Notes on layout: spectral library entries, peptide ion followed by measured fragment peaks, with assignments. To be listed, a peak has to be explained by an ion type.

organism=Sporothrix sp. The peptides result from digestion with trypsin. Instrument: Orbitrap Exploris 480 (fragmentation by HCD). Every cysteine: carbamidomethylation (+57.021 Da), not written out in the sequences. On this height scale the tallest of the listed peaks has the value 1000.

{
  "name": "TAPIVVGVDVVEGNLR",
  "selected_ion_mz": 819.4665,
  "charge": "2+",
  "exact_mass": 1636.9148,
  "mz": [129.102, 141.103, 145.097, 155.081, 157.096, 169.097, 173.092, 175.119, 183.149, 185.166, 200.141, 201.124, 211.144, 213.160, 228.136, 229.120, 256.167, 270.145, 282.182, 310.213, 355.236, 365.221, 383.230, 409.283, 459.269, 464.288, 466.304, 482.299, 588.311, 687.380, 786.452, 901.475, 1000.543, 1057.565, 1156.632, 1255.702, 1368.793],
  "rel_int": [187, 41, 72, 62, 45, 65, 80, 165, 592, 41, 42, 86, 644, 42, 66, 51, 63, 182, 54, 491, 76, 61, 132, 88, 141, 97, 50, 106, 68, 116, 182, 305, 212, 1000, 800, 457, 61],
  "assignment": ["internal VG-CO", "internal AP-CO", "a2", "b2-H2O", "internal VG", "internal AP", "b2", "y1", "internal PI-CO", "internal IV-CO", "internal NL-CO", "internal VE-CO", "internal PI", "internal IV", "internal NL", "internal VE", "internal VVG", "b3", "internal API", "internal PIV", "a4", "b4-H2O", "b4", "internal PIVV", "y4", "b5-H2O", "internal PIVVG", "b5", "y5", "y6", "y7", "y8", "y9", "y10", "y11", "y12", "y13"]
}
P(correct): 99%